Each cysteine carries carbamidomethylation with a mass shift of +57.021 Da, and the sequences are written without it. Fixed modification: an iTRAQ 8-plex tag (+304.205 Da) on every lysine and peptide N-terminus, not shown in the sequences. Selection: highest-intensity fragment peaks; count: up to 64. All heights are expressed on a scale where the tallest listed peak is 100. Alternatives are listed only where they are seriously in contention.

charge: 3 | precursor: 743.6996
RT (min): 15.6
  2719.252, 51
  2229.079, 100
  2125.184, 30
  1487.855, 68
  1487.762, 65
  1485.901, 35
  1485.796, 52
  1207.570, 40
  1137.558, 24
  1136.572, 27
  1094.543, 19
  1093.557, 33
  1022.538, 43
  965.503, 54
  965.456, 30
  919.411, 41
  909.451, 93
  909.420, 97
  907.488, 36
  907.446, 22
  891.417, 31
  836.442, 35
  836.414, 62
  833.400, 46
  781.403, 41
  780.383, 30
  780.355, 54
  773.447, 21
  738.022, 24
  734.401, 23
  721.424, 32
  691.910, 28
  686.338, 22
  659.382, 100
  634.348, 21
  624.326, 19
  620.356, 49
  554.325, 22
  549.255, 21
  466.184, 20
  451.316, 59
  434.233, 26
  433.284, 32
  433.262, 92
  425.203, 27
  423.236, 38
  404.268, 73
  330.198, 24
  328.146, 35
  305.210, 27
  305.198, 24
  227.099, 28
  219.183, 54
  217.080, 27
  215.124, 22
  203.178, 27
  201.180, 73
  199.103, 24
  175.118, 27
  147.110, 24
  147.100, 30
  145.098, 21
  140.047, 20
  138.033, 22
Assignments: y1 +R at 175.118 | y3 +TF at 423.236 | y6 +GYH at 780.383 | y7 +E at 909.420 | b3 +VSE at 620.356 | b5 +TD at 836.442 | b6 +E at 965.456 | b8 +QN at 1207.570 | y7-H2O at 891.417 | p-NH3 3+ at 738.022 | p at 2229.079 | intact tag at 305.210
Best hit: VSETDEQNIEGYHTFR, very strong, 99%
Mods: only the fixed ones; Precursor error: +5.3 ppm; Share of listed intensity explained: 21%; Bond coverage: 8 of 15; Protein's organism: Arachis hypogaea; Neutral mass: 2228.077 Da; Order not fixed by the main ion series: V1-E3, T4-D5, Q7-N8, G11-H13, T14-F15

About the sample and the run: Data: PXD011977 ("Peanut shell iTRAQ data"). Sample species: Arachis hypogaea. Sample details: run type: fraction series; material: shell; extract: high-pH reversed-phase peptide fraction; itraq channels: mixed treatment conditions. The digestion used trypsin. Spectra from TripleTOF 5600.